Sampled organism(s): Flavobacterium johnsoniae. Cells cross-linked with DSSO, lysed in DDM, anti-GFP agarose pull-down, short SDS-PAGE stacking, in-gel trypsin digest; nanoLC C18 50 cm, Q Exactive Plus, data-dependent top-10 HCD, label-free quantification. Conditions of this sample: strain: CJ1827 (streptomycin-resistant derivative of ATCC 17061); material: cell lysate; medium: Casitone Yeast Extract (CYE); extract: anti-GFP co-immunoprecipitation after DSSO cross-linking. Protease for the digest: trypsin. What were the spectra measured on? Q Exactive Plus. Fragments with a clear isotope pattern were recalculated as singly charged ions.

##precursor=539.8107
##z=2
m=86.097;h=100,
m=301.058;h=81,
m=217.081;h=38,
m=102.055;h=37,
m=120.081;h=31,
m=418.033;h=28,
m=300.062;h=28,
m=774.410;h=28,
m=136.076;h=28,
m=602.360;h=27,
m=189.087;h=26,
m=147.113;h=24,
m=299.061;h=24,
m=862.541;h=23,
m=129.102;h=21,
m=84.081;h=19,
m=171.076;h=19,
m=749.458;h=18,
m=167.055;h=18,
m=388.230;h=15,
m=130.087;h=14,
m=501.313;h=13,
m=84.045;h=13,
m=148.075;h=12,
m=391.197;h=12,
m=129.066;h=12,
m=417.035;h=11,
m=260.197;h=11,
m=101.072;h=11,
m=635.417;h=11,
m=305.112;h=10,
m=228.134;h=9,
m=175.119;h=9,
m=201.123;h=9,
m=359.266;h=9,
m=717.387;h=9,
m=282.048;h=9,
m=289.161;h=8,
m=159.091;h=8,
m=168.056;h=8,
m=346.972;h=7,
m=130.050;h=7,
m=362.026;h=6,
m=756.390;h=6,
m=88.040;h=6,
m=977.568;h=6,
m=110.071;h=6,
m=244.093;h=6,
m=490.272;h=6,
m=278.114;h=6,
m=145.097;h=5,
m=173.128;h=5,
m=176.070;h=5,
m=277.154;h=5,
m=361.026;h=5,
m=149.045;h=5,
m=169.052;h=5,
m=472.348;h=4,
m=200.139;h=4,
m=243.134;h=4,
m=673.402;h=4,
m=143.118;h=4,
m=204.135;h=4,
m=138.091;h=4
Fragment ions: 84.081 (imm K-NH3); 86.097 (imm L/I); 88.040 (imm D); 129.102 (y1-H2O); 130.087 (y1-NH3); 136.076 (imm Y); 147.113 (y1); 189.087 (a2); 217.081 (b2); 260.197 (y2); 359.266 (y3); 391.197 (int. LNY); 472.348 (y4); 635.417 (y5); 749.458 (y6); 862.541 (y7); 977.568 (y8)
Interpretation: TDLNYIVLK [0.99]
PTMs: none
Molecular formula: C50H83N11O15
Calculated monoisotopic mass: 1077.6070 Da
Intensity explained: 38%
Source protein: TonB-dependent receptor, plug (Fjoh_1438, A5FJZ8)
Organism: Flavobacterium johnsoniae
Neutral mass: 1077.607 Da
Stretches of unproven order: none